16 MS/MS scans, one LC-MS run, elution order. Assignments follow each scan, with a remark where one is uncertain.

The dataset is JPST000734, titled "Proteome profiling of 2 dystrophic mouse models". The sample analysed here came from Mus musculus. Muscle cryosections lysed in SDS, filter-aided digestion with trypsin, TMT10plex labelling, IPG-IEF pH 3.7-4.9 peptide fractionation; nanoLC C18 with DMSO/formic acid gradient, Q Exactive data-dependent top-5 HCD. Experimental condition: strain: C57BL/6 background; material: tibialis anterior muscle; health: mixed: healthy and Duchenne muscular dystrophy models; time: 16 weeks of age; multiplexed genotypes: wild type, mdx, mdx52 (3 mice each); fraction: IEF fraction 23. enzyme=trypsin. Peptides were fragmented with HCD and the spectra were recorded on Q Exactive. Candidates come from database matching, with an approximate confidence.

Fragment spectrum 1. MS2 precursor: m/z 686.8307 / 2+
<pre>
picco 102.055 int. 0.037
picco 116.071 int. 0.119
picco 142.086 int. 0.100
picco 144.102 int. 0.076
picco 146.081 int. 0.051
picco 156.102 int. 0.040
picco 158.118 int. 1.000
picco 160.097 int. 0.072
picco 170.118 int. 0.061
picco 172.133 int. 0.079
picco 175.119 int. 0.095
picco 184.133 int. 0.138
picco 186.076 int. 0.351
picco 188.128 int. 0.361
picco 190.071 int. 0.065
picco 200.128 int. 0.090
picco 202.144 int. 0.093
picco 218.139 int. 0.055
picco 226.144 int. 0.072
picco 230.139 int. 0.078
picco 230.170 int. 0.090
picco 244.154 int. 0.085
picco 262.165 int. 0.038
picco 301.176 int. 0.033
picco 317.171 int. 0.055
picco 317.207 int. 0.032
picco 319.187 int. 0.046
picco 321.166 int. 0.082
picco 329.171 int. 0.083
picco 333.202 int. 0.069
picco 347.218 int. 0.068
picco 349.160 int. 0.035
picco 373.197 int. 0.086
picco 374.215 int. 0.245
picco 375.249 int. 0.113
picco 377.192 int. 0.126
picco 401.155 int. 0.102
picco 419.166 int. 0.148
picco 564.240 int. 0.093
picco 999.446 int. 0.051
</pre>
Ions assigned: none
Assignment: unknown

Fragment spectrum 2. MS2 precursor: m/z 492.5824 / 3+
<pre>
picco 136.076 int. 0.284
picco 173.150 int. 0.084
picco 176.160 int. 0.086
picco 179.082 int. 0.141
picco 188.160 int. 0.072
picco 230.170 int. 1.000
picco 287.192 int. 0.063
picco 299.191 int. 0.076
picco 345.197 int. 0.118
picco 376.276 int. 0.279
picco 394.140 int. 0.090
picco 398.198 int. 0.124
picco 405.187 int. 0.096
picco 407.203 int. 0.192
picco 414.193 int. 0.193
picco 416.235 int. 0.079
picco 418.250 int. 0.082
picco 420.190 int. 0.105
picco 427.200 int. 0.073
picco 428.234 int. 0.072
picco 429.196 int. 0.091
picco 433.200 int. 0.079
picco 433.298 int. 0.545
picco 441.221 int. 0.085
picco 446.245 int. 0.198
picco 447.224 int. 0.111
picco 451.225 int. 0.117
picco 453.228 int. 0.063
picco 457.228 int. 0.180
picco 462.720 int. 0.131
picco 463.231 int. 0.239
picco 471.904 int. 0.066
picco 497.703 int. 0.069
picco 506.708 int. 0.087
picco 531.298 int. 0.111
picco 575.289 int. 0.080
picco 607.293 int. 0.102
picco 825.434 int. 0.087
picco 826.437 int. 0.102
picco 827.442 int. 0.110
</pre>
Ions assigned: 230.170: intact tag, 376.276: y1, 418.250: a2, 428.234: b2-18, 433.298: y2, 446.245: b2, 451.225: y6(2+), 575.289: b3
Assignment: [TMT6plex]-SEETTIDGK[TMT6plex] + a calcium ion in place of two protons (+37.947 Da) (site open) [highly likely, 90%]

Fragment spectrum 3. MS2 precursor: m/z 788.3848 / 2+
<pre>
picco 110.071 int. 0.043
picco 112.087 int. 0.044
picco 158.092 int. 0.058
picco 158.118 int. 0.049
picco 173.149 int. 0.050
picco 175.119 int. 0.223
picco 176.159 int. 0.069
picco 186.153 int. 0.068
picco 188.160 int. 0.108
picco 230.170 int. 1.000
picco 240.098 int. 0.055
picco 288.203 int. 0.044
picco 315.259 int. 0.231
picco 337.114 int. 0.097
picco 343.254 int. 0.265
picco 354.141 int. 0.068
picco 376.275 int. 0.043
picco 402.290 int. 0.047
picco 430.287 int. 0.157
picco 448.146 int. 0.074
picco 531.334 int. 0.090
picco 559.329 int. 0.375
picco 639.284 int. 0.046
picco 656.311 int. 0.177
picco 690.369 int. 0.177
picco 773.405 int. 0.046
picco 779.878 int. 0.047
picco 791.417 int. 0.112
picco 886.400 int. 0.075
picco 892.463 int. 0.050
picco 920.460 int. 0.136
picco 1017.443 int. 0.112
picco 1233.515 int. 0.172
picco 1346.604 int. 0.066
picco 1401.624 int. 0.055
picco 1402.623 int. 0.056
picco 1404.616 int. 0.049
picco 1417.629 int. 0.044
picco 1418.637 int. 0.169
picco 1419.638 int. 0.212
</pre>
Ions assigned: 112.087: imm R-17, 158.092: y1-17, 175.119: y1, 230.170: intact tag, 315.259: a1, 343.254: b1, 354.141: int(QD[Dehydrated]Q), 402.290: a2, 430.287: b2, 531.334: a3, 559.329: b3, 639.284: y5-17, 656.311: y5, 690.369: b4, 773.405: b5-18, 779.878: p-17(2+), 791.417: b5, 886.400: y7, 892.463: a6, 920.460: b6, 1017.443: y8, 1233.515: y10
Assignment: [TMT6plex]-LSEMTEQD[Dehydrated]QQR [highly likely, 85%]

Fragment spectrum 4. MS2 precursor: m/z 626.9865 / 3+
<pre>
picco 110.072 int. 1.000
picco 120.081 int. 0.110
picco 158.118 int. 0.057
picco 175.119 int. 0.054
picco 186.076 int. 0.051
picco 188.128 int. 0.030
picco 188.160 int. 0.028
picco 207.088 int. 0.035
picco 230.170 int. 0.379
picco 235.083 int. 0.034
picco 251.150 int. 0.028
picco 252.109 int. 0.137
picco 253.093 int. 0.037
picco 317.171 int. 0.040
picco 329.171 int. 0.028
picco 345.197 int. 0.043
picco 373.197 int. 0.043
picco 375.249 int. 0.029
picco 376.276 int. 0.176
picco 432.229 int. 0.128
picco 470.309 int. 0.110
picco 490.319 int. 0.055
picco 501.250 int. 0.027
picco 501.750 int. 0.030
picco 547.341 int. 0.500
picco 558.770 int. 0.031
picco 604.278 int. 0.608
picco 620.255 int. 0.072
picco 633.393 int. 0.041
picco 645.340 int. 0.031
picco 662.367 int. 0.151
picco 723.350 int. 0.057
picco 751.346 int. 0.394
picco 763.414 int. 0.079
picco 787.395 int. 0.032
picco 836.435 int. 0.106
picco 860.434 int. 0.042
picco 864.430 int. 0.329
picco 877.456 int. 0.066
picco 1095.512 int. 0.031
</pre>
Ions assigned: 110.072: imm H, 120.081: imm F, 230.170: intact tag, 251.150: int(LH), 252.109: int(HN), 376.276: y1, 432.229: b2, 490.319: y2, 501.250: b7(2+), 501.750: b7(2+)+i, 547.341: y3, 604.278: b4, 645.340: y4-17, 662.367: y4, 723.350: a5, 751.346: b5, 763.414: y5, 836.435: a6, 860.434: y6-17, 864.430: b6, 877.456: y6
Assignment: [TMT6plex]-SDGDFLHNTN[Deamidated]GNK[TMT6plex] picked at isotope +1 [highly likely, 90%]

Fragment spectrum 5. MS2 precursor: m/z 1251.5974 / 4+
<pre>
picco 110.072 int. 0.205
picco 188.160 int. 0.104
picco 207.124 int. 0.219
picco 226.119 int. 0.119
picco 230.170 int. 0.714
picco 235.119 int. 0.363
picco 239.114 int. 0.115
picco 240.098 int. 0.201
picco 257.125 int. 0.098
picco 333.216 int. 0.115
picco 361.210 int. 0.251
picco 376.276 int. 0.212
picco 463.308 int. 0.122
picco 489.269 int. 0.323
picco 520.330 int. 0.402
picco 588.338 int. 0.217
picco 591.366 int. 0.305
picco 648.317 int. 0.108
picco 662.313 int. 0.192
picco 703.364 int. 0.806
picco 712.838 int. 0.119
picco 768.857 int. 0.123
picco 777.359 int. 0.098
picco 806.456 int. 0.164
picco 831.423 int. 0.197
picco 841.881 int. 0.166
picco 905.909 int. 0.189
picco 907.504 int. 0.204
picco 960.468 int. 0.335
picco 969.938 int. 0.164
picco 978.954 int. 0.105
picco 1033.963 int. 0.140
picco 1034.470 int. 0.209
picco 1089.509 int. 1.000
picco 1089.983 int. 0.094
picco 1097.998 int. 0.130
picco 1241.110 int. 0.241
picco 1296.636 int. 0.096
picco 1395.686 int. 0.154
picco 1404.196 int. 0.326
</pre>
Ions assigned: 110.072: imm H, 207.124: int(PH-28), 226.119: int(QP), 230.170: intact tag, 235.119: int(PH), 239.114: int(HT), 257.125: int(QQ), 333.216: a1, 361.210: b1, 376.276: y1, 463.308: y2, 489.269: b2, 520.330: y3, 588.338: b3, 591.366: y4, 662.313: b9(2+), 703.364: b4, 712.838: b10(2+), 777.359: b11(2+), 806.456: y6, 831.423: b5, 841.881: b12(2+), 905.909: b13(2+), 907.504: y7, 960.468: b6, 969.938: b14(2+), 1033.963: b15(2+), 1034.470: b15(2+)+i, 1089.509: b7, 1097.998: b16(2+), 1241.110: y19(2+), 1296.636: y10, 1395.686: y22-17(2+), 1404.196: y22(2+)
Assignment: [TMT6plex]-MQVDQEEPHTEEQQQQPQTPAENK[TMT6plex]AESEEMETSQAGSK[TMT6plex] picked at isotope +2 [almost certain, 98%]

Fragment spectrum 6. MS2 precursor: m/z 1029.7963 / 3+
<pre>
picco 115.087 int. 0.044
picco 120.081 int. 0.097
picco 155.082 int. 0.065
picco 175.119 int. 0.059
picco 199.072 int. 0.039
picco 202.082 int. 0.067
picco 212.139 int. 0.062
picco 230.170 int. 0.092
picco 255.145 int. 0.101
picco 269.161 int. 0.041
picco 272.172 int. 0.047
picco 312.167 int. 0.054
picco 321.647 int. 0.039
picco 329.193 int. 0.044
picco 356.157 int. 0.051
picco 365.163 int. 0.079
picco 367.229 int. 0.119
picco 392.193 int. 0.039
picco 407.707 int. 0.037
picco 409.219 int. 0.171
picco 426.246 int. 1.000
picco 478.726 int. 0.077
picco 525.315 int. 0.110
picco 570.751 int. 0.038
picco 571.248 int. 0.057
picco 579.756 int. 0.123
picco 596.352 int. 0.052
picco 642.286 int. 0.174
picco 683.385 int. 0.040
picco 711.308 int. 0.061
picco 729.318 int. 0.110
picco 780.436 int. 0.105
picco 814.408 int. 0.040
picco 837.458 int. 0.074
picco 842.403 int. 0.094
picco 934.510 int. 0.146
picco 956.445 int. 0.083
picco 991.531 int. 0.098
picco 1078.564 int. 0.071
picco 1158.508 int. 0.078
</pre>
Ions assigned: 120.081: imm F, 155.082: int(GP), 175.119: y1, 202.082: int(NS), 230.170: intact tag, 255.145: y2-17, 272.172: y2, 312.167: y3-17, 321.647: b3(2+), 329.193: y3, 356.157: b4-18(2+), 365.163: b4(2+), 367.229: b1, 409.219: y4-17, 426.246: y4, 478.726: b6(2+), 525.315: y5, 570.751: b8-18(2+), 571.248: b8-17(2+), 579.756: b8(2+), 596.352: y6, 642.286: b3, 683.385: y7, 711.308: b4-18, 729.318: b4, 780.436: y8, 814.408: a5, 837.458: y9, 842.403: b5, 934.510: y10, 956.445: b6, 991.531: y11, 1078.564: y12, 1158.508: b8
Assignment: [TMT6plex]-HC[Carbamidomethyl]DSINSDFGSESGGGGDSGPGPSAVPGPR picked at isotope +1 [almost certain, 99%]

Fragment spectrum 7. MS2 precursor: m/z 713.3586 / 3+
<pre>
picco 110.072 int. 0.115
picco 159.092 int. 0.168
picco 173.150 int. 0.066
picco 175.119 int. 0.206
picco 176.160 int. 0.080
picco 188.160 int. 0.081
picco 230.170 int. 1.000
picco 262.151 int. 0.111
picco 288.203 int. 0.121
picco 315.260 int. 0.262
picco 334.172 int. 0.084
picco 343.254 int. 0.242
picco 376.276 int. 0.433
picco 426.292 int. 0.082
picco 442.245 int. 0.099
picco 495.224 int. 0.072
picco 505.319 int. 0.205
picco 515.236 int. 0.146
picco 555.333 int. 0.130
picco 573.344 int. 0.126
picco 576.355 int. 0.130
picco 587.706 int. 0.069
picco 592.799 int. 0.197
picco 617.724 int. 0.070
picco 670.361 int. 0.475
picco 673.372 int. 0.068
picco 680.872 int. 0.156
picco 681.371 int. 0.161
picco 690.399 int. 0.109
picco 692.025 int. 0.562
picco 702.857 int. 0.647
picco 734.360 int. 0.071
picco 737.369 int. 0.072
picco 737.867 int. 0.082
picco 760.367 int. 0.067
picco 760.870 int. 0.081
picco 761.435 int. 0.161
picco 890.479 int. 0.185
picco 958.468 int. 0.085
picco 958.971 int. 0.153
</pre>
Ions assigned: 159.092: imm W, 230.170: intact tag, 315.260: a1, 343.254: b1, 376.276: y1, 426.292: b2-64, 505.319: y2, 515.236: int(N[Deamidated]GRW), 555.333: b3-64, 576.355: y3, 670.361: b4-64, 673.372: y4-17, 690.399: y4, 692.025: p-64(3+), 702.857: y10(2+), 734.360: b4, 760.367: y11(2+), 760.870: y11(2+)+i, 761.435: y5, 890.479: y6
Assignment: [TMT6plex]-LM[Oxidation]EN[Deamidated]GRWDEANAEK[TMT6plex] [almost certain, 99%]

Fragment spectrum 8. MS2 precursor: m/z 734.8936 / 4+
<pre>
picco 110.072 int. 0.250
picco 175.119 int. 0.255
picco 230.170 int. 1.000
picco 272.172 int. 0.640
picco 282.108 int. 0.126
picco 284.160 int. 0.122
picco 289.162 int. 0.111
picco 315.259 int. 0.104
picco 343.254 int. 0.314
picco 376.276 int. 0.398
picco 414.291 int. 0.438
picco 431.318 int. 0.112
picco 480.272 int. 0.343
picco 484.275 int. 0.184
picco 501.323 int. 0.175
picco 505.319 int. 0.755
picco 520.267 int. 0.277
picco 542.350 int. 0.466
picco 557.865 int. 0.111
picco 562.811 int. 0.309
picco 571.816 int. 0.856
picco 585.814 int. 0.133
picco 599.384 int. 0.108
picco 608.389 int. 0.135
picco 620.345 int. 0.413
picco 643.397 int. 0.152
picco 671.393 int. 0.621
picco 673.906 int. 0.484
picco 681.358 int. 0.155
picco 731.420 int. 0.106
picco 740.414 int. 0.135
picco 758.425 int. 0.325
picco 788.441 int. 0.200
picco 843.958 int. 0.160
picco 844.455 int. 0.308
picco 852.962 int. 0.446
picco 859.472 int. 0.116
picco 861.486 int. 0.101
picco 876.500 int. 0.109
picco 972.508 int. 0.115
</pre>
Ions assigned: none
Assignment: unidentified

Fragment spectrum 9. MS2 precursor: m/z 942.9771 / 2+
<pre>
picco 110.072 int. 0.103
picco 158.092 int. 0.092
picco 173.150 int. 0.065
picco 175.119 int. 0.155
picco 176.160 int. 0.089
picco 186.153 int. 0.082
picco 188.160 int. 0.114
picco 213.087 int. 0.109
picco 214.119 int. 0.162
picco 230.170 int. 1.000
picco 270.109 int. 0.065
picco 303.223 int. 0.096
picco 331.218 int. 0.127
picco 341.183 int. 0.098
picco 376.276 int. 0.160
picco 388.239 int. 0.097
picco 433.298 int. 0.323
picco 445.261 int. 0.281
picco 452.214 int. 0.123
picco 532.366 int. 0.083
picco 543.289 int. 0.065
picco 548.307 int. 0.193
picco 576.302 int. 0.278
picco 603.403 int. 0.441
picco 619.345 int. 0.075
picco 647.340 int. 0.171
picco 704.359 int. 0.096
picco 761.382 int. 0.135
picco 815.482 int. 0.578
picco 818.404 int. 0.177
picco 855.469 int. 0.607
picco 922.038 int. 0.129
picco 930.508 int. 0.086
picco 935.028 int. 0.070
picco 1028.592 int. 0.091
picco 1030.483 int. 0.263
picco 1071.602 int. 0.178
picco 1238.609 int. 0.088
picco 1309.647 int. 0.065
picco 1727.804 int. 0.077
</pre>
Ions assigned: 158.092: y1-17, 175.119: y1, 230.170: intact tag, 270.109: int(GPD), 303.223: a1, 331.218: b1, 388.239: b2, 445.261: b3, 543.289: y5, 548.307: a4, 576.302: b4, 619.345: a5, 647.340: b5, 704.359: b6, 761.382: b7, 818.404: b8, 855.469: y8, 1030.483: b10, 1238.609: y13, 1309.647: y14
Assignment: [TMT6plex]-TGGMAGGGPDALQTD[Dehydrated]GLR [more likely than not, 70%]; [TMT6plex]-TGGMAGGGPDALQT[Dehydrated]DGLR [less likely, 15%]
The site of the modification is ambiguous.

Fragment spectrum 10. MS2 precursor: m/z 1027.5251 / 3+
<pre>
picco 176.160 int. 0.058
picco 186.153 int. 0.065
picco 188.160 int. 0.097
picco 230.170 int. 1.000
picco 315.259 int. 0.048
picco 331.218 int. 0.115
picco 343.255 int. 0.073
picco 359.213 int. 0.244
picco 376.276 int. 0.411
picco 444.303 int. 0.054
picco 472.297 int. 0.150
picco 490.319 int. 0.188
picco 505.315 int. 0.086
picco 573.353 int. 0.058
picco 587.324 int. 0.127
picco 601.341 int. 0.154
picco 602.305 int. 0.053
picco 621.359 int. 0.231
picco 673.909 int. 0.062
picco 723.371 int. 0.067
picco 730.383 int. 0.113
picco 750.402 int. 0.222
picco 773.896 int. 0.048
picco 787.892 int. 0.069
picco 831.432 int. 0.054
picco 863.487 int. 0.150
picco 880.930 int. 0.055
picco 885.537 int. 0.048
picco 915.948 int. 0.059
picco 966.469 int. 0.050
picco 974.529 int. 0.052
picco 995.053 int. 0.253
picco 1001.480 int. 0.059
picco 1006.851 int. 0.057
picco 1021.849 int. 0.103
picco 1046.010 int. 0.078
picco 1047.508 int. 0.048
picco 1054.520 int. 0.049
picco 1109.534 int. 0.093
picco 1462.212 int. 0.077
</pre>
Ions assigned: 230.170: intact tag, 331.218: a1, 359.213: b1, 376.276: y1, 444.303: a2, 472.297: b2, 490.319: y2, 601.341: b3, 602.305: b8(2+), 621.359: y3, 723.371: b10(2+), 730.383: b4, 750.402: y4, 787.892: b11(2+), 831.432: b5, 863.487: y5, 915.948: b15(2+), 966.469: b16(2+), 1001.480: b17-17(2+), 1021.849: p-17(3+), 1047.508: b7, 1109.534: b19(2+)
Assignment: [TMT6plex]-ELEETSERLEEAGGATSAQIEMNK[TMT6plex] [more likely than not, 75%]

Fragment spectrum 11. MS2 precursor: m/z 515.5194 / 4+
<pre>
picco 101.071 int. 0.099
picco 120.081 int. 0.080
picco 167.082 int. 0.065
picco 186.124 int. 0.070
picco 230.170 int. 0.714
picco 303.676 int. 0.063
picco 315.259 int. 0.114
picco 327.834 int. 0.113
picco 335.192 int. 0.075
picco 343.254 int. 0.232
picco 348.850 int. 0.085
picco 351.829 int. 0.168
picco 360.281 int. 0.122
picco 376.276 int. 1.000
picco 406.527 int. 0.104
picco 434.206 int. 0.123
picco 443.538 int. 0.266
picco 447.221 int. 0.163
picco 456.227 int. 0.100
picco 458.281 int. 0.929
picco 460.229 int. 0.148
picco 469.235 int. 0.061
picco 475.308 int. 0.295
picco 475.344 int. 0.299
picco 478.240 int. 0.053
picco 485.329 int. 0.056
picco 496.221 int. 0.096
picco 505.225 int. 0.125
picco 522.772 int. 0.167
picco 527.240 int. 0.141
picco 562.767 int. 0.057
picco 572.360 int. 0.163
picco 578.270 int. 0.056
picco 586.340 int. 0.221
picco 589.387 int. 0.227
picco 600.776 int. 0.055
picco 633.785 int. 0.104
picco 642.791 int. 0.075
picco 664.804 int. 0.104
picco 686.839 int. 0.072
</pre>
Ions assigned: 101.071: imm Q, 120.081: imm F, 230.170: intact tag, 315.259: a1, 343.254: b1, 376.276: y1, 458.281: b2, 475.344: y2, 572.360: y3-17, 586.340: b3, 589.387: y3, 686.839: y11(2+)
Assignment: [TMT6plex]-LDQTGGVDFQAANVK[TMT6plex] plus a calcium ion in place of two protons (+37.947 Da), site not determined [highly likely, 90%]

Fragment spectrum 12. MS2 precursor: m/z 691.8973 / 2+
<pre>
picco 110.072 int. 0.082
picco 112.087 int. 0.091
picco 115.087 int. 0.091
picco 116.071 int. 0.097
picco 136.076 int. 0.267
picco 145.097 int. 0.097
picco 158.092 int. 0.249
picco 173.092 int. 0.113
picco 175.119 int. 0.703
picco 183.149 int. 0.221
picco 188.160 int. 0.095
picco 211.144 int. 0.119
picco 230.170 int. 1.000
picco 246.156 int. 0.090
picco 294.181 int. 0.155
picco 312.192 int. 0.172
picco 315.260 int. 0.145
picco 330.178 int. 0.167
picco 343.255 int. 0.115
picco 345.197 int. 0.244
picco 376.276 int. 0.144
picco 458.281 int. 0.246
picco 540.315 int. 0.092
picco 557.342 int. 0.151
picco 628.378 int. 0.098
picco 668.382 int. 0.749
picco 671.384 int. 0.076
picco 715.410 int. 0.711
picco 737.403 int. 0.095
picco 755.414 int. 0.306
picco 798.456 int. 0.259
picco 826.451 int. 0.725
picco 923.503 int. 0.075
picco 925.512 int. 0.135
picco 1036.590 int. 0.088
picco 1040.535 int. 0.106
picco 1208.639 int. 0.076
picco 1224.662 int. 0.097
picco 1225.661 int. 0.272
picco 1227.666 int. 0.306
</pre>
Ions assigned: 112.087: imm R-17, 145.097: int(TA-28), 158.092: y1-17, 173.092: int(TA), 175.119: y1, 183.149: int(PI-28), 211.144: int(PI), 230.170: intact tag, 246.156: y2, 294.181: int(PIT-18), 312.192: int(PIT), 315.260: a1, 330.178: y3-17, 343.255: b1, 458.281: b2, 540.315: y5-17, 557.342: y5, 628.378: y6, 668.382: b4, 715.410: y7, 737.403: b5-18, 755.414: b5, 798.456: a6, 826.451: b6, 923.503: b7, 925.512: y9, 1036.590: b8, 1040.535: y10
Assignment: [TMT6plex]-LDID[Dehydrated]SAPITAR [highly likely, 90%]

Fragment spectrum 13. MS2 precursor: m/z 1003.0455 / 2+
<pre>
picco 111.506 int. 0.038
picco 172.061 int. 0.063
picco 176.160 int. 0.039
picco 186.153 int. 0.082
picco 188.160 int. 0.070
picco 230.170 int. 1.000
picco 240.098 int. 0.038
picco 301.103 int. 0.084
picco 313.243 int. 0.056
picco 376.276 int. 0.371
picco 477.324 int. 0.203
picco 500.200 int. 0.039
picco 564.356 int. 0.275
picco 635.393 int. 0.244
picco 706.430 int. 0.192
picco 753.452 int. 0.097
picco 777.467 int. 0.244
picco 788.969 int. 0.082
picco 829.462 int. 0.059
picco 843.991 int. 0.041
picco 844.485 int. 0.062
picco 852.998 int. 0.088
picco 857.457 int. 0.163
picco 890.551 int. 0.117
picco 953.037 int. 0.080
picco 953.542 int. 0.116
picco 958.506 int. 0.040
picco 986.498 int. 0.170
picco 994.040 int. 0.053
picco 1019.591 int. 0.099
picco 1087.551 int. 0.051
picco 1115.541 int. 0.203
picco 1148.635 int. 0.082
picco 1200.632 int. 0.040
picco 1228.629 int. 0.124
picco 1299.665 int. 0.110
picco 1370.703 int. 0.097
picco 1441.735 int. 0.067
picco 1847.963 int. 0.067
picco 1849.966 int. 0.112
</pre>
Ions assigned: 230.170: intact tag, 376.276: y1, 477.324: y2, 564.356: y3, 635.393: y4, 706.430: y5, 777.467: y6, 829.462: a5, 857.457: b5, 890.551: y7, 958.506: a6, 986.498: b6, 994.040: p-18(2+), 1019.591: y8, 1087.551: a7, 1115.541: b7, 1148.635: y9, 1200.632: a8, 1228.629: b8, 1299.665: b9, 1370.703: b10, 1441.735: b11
Assignment: [TMT6plex]-AEQAK[Succinyl]EEIAAASTK[TMT6plex] [highly likely, 90%]

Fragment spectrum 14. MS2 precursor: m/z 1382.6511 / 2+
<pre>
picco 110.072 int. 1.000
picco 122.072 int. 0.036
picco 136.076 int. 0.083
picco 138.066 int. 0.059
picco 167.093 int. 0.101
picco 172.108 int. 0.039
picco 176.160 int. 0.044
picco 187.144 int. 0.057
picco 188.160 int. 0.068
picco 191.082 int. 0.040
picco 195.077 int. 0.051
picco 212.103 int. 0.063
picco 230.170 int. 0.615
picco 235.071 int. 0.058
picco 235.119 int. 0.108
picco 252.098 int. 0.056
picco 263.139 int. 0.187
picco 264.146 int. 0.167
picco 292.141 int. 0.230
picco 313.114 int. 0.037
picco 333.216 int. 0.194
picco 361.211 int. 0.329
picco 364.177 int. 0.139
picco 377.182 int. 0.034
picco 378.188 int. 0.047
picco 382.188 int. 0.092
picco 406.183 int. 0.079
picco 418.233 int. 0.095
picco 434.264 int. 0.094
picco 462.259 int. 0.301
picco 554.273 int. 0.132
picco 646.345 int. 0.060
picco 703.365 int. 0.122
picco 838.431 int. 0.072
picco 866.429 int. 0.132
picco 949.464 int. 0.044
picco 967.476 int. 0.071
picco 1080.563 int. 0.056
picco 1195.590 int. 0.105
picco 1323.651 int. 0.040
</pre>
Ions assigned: 110.072: imm H, 136.076: imm Y, 212.103: int(NP), 230.170: intact tag, 235.119: int(HP), 263.139: y2, 292.141: int(PGH), 333.216: a1, 361.211: b1, 382.188: y3-18, 406.183: int(NPGH), 434.264: a2, 462.259: b2, 554.273: y5, 646.345: b4, 703.365: b5, 838.431: a6, 866.429: b6, 949.464: b7-18, 967.476: b7, 1080.563: b8, 1195.590: b9, 1323.651: b10
Assignment: [TMT6plex]-MTPSGYTLDQC[Carbamidomethyl]IQTGVDNPGHPF [almost certain, 99%]

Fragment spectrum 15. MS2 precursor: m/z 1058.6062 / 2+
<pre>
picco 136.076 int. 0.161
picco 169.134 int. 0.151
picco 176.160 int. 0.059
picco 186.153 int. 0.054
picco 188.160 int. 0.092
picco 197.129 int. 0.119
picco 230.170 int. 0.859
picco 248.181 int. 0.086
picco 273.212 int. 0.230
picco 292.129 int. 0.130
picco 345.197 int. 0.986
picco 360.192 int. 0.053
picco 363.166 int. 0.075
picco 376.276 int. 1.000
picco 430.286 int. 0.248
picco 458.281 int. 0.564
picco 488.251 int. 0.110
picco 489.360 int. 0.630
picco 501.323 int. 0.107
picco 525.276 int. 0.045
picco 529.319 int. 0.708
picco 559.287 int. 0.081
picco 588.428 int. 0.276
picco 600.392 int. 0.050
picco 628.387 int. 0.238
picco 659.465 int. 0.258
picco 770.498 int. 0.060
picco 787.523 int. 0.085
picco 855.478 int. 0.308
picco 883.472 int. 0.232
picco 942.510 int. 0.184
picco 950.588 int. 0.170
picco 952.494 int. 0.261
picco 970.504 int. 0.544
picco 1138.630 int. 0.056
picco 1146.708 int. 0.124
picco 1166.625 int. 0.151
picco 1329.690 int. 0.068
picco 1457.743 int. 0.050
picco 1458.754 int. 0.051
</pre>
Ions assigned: 136.076: imm Y, 169.134: int(PV-28), 197.129: int(PV), 230.170: intact tag, 292.129: int(YQ), 345.197: b1, 360.192: int(PVY), 363.166: int(YQA), 376.276: y1, 430.286: a2, 458.281: b2, 488.251: int(PVYQ), 489.360: y2, 501.323: a3, 529.319: b3, 559.287: int(PVYQA), 588.428: y3, 600.392: a4, 628.387: b4, 659.465: y4, 770.498: y5-17, 787.523: y5, 855.478: a7, 883.472: b7, 942.510: a8, 950.588: y6, 952.494: b8-18, 970.504: b8, 1138.630: a10, 1146.708: y8, 1166.625: b10, 1329.690: b11, 1457.743: b12, 1458.754: b12+i
Assignment: [TMT6plex]-DLAVD[Dehydrated]SASPVYQAVIK[TMT6plex] [more likely than not, 70%]; [TMT6plex]-DLAVDS[Dehydrated]ASPVYQAVIK[TMT6plex] [less likely, 15%]
The site of the modification is ambiguous.

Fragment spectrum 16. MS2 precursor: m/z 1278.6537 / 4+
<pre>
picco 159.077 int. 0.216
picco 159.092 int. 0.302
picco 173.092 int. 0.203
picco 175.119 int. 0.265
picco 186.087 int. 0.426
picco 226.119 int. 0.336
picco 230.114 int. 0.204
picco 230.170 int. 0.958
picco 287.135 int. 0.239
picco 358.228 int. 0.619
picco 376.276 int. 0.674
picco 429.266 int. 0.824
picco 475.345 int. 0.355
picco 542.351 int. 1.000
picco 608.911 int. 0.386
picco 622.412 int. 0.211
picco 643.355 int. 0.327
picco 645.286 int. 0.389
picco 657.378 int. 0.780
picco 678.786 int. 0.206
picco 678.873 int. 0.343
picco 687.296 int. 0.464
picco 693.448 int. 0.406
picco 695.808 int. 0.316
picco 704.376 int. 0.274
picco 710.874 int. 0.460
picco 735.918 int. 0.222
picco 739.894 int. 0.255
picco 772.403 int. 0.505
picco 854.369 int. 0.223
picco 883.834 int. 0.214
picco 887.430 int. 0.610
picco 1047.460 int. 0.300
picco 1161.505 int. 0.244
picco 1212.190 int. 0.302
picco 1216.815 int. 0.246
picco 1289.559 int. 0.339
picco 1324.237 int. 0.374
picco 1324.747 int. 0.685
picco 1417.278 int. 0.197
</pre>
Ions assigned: 159.077: int(TG), 159.092: imm W, 173.092: int(TA), 175.119: y1, 186.087: int(GQ), 226.119: int(PQ), 230.114: int(QT), 230.170: intact tag, 287.135: y2-17, 358.228: b1, 429.266: b2, 542.351: b3, 608.911: y6(2+), 657.378: b4, 772.403: b5, 887.430: b6, 1047.460: b7, 1161.505: b8, 1216.815: y6, 1289.559: b9, 1324.237: y20(2+), 1324.747: y20(2+)+i, 1417.278: y21(2+)
Assignment: [TMT6plex]-QAIDDDC[Carbamidomethyl]NQTGQMTAGLLDWPQGTFASQVTLEGDK[TMT6plex]VK[TMT6plex]VER picked at isotope +2 [highly likely, 85%]